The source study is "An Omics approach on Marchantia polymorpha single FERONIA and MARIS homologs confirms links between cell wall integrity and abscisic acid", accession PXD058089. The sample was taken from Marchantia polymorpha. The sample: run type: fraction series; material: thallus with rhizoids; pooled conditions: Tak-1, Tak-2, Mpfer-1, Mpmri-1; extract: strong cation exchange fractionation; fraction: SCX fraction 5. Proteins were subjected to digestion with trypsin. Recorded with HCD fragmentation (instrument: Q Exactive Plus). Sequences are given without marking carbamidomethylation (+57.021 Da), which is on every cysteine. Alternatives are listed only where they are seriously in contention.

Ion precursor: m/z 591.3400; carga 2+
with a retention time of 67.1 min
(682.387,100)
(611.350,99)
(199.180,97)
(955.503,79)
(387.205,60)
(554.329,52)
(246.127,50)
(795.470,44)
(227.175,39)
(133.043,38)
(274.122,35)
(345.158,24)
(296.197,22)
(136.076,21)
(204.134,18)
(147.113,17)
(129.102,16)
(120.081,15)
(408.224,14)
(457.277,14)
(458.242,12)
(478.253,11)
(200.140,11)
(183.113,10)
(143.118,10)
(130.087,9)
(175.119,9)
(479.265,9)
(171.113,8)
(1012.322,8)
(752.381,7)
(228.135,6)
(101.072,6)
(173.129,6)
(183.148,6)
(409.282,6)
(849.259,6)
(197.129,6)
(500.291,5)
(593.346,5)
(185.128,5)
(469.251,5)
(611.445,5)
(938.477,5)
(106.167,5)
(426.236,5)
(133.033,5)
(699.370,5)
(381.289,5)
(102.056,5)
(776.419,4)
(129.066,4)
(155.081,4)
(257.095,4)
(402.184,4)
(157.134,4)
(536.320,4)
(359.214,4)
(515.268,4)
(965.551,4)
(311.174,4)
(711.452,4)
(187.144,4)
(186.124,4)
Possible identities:
  IICLAGPPGVGK, probability 0.99
PTMs: only the fixed ones | Molecular formula: C53H92N14O14S | Neutral mass: 1180.665 Da | Order not shown by the fragments: P8-V10
Ion assignments:
101.072,internal-AG-CO
129.066,internal-AG
129.102,y(1)-H2O
130.087,y(1)-NH3
133.043,imm(C(cam))
147.113,y(1)
155.081,internal-GP
157.134,internal-LA-CO
185.128,internal-LA
186.124,y(2)-H2O
199.180,a(2)
204.134,y(2)
227.175,b(2)
246.127,internal-IC-CO
274.122,internal-IC
311.174,internal-PGVG
345.158,internal-CLA
359.214,a(3)
387.205,b(3)
408.224,internal-PPGVG
457.277,y(5)
458.242,internal-ICLA
478.253,y(10)++
500.291,b(4)
554.329,y(6)
611.350,y(7)
682.387,y(8)
795.470,y(9)
938.477,y(10)-NH3
955.503,y(10)